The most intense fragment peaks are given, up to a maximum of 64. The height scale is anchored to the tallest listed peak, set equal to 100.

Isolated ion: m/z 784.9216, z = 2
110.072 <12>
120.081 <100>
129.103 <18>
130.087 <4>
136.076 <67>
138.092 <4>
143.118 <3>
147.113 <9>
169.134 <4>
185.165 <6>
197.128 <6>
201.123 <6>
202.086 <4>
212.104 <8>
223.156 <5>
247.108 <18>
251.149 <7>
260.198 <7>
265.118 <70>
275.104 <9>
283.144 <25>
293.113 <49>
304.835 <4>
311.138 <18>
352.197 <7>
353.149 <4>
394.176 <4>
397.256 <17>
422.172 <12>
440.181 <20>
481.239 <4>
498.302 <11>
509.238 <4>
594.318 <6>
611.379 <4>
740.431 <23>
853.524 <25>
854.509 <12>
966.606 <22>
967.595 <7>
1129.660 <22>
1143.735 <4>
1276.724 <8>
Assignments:
147.113 → y1 +K
260.198 → y2 +L
397.256 → y3 +H
498.302 → y4 +T
611.379 → y5 +L
740.431 → y6 +E
853.524 → y7 +L
966.606 → y8 +L
1129.660 → y9 +Y
1276.724 → y10 +F
293.113 → b2 +EY
440.181 → b3 +F
129.103 → y1-H2O
130.087 → y1-NH3
275.104 → b2-H2O
422.172 → b3-H2O
265.118 → a2
223.156 → int. HL-CO
251.149 → int. HL
283.144 → int. YF-CO
311.138 → int. YF
352.197 → int. LTH
481.239 → int. ELTH
110.072 → imm(H)
120.081 → imm(F)
136.076 → imm(Y)
Leading candidate: EYFYLLELTHLK
Confidence: very high, 99%
Molecular formula: C77H113N15O20; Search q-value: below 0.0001; Protein: Rqc2 homolog RqcH (rqcH, O34693); Protein positions: 250-261; Protein's organism: Bacillus subtilis; Neutral mass: 1567.829 Da; Residues the ladder does not order: E1-Y2

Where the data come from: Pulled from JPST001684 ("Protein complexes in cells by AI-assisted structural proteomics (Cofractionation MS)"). The sample analysed here came from Bacillus subtilis subsp. subtilis str. 168. Sample details: strain: 168. Protease: trypsin. Spectra were acquired on Q Exactive.